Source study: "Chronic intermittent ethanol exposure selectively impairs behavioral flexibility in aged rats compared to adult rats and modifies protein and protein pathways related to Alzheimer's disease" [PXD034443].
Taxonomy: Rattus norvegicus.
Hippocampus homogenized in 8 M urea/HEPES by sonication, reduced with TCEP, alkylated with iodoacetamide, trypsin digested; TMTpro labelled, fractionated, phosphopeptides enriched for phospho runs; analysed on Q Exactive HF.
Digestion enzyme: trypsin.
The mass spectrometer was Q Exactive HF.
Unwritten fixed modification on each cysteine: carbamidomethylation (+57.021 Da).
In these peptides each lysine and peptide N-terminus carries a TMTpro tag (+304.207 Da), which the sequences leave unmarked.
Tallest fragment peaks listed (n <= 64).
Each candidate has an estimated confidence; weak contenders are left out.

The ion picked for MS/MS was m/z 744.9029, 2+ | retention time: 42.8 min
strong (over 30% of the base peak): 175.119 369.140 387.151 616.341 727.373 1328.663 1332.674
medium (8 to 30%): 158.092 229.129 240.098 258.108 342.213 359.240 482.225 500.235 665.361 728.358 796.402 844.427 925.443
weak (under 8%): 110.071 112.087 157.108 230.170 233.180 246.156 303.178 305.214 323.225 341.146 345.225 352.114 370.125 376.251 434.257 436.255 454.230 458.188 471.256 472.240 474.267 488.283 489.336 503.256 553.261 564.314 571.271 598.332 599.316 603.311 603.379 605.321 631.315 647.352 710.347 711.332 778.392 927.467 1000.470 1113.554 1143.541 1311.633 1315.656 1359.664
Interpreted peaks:
mz,ion
175.119,y1 +R
345.225,y3 +GI
474.267,y4 +E
603.311,y5 +E
1000.470,y10
1113.554,y11 +L
376.251,b1 +A
489.336,b2 +L
603.379,b4 +GG
157.108,y1-H2O
158.092,y1-NH3
925.443,y9-H2O
112.087,imm. R-NH3
305.214,tag ion
Best hit: ALGGPGEEEGIR [99%]
Modified residues: only the fixed ones; Elemental formula: C57[13C]7H106N16[15N]2O22; Error: +0.5 ppm; Bonds covered: 7 of 11; Protein match: NCK-associated protein 5-like (Nckap5l, A0A0G2K5W1); Position in protein: 336-347; Organism: Rattus norvegicus; Measured neutral mass: 1487.791 Da; Order not fixed by the main ion series: P5-E7, G10-I11